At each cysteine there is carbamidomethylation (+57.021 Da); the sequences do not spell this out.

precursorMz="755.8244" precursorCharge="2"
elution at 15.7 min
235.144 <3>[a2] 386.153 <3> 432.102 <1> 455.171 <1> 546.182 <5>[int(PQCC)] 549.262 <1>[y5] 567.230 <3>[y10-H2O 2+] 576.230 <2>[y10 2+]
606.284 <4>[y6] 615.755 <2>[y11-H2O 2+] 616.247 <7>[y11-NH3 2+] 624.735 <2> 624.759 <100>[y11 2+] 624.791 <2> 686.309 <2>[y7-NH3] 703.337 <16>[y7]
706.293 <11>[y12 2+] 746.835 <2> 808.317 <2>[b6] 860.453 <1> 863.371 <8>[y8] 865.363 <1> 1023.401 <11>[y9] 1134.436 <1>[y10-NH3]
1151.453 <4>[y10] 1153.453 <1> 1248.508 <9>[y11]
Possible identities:
1. VYPQCCPGGSTER (prob. 99%)
Modified residues: only the fixed ones | Formula: C61H95N19O22S2 | Monoisotopic mass: 1509.6340 Da | Error: +0.1 ppm | Share of listed intensity explained: 93% | Bond coverage: 8 of 12

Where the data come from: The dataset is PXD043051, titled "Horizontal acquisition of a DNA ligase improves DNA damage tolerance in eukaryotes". The sample originates from Adineta vaga. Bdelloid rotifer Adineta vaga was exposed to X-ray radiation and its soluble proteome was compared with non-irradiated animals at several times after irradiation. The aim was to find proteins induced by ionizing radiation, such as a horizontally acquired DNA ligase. Sample details: material: whole animal soluble protein extract. enzyme=trypsin. MS instrument: timsTOF Pro.